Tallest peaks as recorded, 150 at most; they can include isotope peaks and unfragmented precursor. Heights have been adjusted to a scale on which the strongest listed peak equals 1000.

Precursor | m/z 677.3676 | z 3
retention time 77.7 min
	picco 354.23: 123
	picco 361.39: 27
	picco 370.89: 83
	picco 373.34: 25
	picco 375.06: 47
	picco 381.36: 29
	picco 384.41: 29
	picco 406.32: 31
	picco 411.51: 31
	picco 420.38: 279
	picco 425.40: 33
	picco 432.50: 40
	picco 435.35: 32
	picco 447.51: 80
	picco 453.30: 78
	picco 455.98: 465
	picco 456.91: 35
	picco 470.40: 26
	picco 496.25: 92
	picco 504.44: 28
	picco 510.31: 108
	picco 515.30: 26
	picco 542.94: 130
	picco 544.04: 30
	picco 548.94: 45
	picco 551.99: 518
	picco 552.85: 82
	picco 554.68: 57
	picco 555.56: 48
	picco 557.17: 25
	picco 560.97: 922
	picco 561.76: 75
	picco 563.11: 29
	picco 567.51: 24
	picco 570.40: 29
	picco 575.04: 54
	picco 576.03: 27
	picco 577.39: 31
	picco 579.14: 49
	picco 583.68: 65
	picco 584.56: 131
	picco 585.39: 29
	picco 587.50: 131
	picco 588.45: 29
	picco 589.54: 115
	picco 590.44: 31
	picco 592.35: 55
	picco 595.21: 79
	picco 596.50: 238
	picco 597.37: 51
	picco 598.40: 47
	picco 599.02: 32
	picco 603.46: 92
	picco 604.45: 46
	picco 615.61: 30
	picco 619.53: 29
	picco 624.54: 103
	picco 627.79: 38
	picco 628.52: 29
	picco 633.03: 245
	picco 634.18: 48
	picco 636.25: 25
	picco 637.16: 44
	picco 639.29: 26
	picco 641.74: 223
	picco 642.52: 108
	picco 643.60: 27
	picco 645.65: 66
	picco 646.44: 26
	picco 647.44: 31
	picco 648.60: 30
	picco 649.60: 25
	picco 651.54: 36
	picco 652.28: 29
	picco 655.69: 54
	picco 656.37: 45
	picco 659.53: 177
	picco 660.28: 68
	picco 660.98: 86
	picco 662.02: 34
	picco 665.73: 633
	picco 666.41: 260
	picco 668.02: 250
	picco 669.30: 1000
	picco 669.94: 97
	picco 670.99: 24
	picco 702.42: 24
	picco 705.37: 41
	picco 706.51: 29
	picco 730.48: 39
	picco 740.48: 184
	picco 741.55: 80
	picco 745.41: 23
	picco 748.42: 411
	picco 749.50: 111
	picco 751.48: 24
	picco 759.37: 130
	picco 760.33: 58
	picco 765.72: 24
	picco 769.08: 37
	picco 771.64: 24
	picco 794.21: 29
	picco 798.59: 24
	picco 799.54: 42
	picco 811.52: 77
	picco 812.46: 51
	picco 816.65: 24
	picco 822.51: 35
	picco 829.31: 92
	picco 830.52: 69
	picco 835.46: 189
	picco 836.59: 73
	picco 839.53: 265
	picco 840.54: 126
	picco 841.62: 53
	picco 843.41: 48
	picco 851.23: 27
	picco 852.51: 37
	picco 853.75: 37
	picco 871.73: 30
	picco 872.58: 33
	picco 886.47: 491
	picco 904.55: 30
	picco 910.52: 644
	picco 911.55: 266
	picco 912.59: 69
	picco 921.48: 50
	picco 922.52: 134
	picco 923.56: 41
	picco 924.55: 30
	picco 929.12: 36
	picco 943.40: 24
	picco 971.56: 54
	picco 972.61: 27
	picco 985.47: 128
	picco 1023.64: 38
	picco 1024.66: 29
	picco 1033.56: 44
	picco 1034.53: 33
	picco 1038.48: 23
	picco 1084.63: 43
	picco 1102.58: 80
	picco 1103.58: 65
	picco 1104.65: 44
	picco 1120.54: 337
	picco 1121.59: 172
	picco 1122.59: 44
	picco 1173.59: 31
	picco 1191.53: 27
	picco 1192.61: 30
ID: KVENVAVVAPTSSPDTFIR
ID confidence: near certain
Mods: none | Chemical formula: C90H148N24O29 | Intensity explained: 43% | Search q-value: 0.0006 | Neutral mass: 2029.081 Da | Residues the ladder does not order: K1-V5, A6-V7, P14-T16, F17-R19
Ions assigned:
435.35,y3
748.42,y6
835.46,y7
922.52,y8
1023.64,y9
1120.54,y10
560.97,y10++
596.50,y11++
570.40,b5
740.48,b7
370.89,b7++
839.53,b8
420.38,b8++
910.52,b9
455.98,b9++
641.74,b13++
551.99,y10-H2O++
587.50,y11-H2O++
589.54,b12-H2O++
633.03,b13-H2O++
741.55,b7 13C
749.50,y6 13C
836.59,y7 13C
840.54,b8 13C
911.55,b9 13C
923.56,y8 13C
1024.66,y9 13C
1121.59,y10 13C

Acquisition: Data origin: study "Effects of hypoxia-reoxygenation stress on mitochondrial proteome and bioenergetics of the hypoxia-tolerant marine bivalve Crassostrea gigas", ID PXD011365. Derived from Magallana gigas. The digest was prepared with trypsin. Fragmentation | CID. Low-resolution MS/MS; allow 0.5 m/z on fragment masses.